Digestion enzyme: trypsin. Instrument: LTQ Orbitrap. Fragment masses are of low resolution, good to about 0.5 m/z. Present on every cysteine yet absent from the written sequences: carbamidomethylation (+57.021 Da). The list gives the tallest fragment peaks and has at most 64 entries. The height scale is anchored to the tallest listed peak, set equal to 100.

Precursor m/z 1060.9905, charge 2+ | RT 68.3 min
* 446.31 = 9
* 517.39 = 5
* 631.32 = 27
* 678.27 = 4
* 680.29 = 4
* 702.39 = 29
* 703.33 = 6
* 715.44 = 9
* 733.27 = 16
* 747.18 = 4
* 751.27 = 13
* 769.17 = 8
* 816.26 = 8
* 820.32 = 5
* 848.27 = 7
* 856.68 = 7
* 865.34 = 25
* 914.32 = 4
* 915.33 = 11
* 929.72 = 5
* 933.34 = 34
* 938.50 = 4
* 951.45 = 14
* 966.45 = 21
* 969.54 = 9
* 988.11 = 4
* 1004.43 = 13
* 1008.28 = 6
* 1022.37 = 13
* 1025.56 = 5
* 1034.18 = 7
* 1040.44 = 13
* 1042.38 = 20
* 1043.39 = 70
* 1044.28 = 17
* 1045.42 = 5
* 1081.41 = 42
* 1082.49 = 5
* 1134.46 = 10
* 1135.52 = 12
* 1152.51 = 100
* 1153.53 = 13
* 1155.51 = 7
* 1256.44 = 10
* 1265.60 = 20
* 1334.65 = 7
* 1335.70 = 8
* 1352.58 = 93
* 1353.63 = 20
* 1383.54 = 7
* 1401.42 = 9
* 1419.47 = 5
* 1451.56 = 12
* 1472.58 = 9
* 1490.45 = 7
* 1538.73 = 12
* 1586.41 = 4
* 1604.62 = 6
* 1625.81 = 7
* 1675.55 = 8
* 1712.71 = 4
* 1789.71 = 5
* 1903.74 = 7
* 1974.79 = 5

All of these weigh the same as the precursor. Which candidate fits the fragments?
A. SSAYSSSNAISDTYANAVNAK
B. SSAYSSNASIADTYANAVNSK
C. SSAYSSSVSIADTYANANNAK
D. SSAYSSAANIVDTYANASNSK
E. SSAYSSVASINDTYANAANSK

Candidate C: SSAYSSSVSIADTYANANNAK. The b and y ion matches total 11 for A, 10 for B, 28 for C, 6 for D and 6 for E.

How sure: 0.99
Peak labels: y4 = 446.31 | y5 +A = 517.39 | y6 +N = 631.32 | y7 +A = 702.39 | y8 +Y = 865.34 | y9 +T = 966.45 | y10 +D = 1081.41 | y11 +A = 1152.51 | y12 +I = 1265.60 | y13 +S = 1352.58 | y14 +V = 1451.56 | y15 +S = 1538.73 | y16 +S = 1625.81 | y17 +S = 1712.71 | y18++ +Y = 938.50 | b8 = 769.17 | b10 +SI = 969.54 | b11 +A = 1040.44 | b12 +D = 1155.51 | b13 +T = 1256.44 | b14 +Y = 1419.47 | b16 +AN = 1604.62 | b18 +AN = 1789.71 | b19 +N = 1903.74 | b20 +A = 1974.79 | y11-H2O = 1134.46 | y11-NH3 = 1135.52 | y13-H2O = 1334.65 | b8-H2O = 751.27 | b10-H2O = 951.45 | b11-H2O = 1022.37 | b15-H2O = 1472.58 | y7 iso1 = 703.33 | y10 iso1 = 1082.49 | y11 iso1 = 1153.53 | y13 iso1 = 1353.63